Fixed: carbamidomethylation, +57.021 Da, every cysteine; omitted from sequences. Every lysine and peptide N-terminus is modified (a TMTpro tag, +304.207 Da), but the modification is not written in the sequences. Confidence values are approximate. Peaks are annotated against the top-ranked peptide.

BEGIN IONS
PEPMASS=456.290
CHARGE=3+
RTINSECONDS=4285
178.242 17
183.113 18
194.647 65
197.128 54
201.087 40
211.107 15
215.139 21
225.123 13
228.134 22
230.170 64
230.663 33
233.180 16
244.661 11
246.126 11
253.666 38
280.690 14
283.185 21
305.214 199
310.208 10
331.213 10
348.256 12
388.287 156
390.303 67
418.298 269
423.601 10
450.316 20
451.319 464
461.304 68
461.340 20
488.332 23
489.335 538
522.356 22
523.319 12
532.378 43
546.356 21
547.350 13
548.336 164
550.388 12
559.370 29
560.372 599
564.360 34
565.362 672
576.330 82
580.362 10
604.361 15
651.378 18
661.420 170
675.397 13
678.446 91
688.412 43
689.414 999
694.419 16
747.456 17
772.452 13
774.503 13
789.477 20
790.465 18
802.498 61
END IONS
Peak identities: y1 +K = 451.319, y2 +N = 565.362, y2++ = 283.185, y3 +L = 678.446, b1 +L = 418.298, b2 +A = 489.335, b3 +A = 560.372, b4 +E = 689.414, b5 +L = 802.498, y2-H2O = 547.350, y2-NH3 = 548.336, y3-NH3 = 661.420, y3-NH3++ = 331.213, y4-H2O = 789.477, y4-NH3 = 790.465, a1 = 390.303, a2 = 461.340, a3 = 532.378, a5 = 774.503, internal-AE = 201.087, internal-LN = 228.134, cleaved tag = 305.214
Proposed peptide: LAAELNK (99%)
Intensity explained: 81%; Bond coverage: 6 of 6; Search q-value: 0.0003; Observed mass: 1365.848 Da; Residues whose order the peaks leave open: none

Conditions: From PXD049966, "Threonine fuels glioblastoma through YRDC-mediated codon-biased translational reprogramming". Sample species: Homo sapiens. Sample conditions: strain: GSC456; material: glioblastoma stem cells; health: glioblastoma; fraction: 04. Digestion was done with trypsin. Fragmentation was carried out by HCD, with Orbitrap Fusion Lumos as the instrument.